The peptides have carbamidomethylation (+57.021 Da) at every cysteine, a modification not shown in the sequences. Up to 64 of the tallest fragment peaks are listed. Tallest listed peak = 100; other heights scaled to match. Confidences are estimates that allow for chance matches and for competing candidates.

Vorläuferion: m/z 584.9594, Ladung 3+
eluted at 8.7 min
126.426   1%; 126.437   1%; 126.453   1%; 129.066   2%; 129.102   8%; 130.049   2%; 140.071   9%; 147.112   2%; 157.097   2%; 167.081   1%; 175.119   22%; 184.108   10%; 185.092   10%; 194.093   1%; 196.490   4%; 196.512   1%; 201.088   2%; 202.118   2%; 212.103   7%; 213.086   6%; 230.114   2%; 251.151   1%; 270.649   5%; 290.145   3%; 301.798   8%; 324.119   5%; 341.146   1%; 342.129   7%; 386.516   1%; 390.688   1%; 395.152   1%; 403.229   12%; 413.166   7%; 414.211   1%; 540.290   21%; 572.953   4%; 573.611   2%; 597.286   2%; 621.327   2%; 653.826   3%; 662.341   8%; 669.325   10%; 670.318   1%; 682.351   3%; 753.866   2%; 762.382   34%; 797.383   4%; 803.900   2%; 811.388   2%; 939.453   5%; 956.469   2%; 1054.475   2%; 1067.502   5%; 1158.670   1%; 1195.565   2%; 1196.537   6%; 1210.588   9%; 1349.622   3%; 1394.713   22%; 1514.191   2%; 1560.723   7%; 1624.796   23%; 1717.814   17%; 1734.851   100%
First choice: QTEALREQQEHLDR
Assignment confidence: very high, 99%
PTMs: none
Error: +0.7 ppm
Explained intensity: 56%
Taxon: Sordaria macrospora
Precursor neutral mass: 1751.856 Da
Residues whose order the peaks leave open: E7-Q8
Fragment assignments: 175.119 y1; 201.088 internal EA; 202.118 y3(2+); 212.103 b2-H2O; 213.086 b2-NH3; 230.114 b2; 251.151 internal HL; 270.649 y4(2+); 290.145 y2; 341.146 b3-H2O; 342.129 b3-NH3; 390.688 y6-NH3(2+); 403.229 y3; 413.166 b4-NH3; 414.211 internal REQ; 540.290 y4; 597.286 y9-NH3(2+); 653.826 y10-NH3(2+); 662.341 y10(2+); 669.325 y5; 682.351 b6-NH3; 753.866 y12-NH3(2+); 762.382 y12(2+); 797.383 y6; 803.900 y13-H2O(2+); 811.388 b7-NH3; 939.453 b8-NH3; 956.469 b8; 1054.475 y8; 1067.502 b9-NH3; 1195.565 b10-H2O; 1196.537 b10-NH3; 1210.588 y9; 1394.713 y11; 1560.723 b13-H2O; 1624.796 y13

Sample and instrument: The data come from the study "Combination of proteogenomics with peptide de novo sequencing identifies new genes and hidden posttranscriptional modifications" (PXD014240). The sample originates from Sordaria macrospora. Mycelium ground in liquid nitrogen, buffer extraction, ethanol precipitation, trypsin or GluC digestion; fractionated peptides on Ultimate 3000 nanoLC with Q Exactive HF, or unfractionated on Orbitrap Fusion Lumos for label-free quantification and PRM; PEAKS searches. Sample conditions: strain: R19027 (wild type); genotype: wild type; genome: PRJNA391581; material: mycelium; time: 7 days; medium: BMM liquid medium; method: trypsin digestion, pH 8. The proteins were cleaved with trypsin.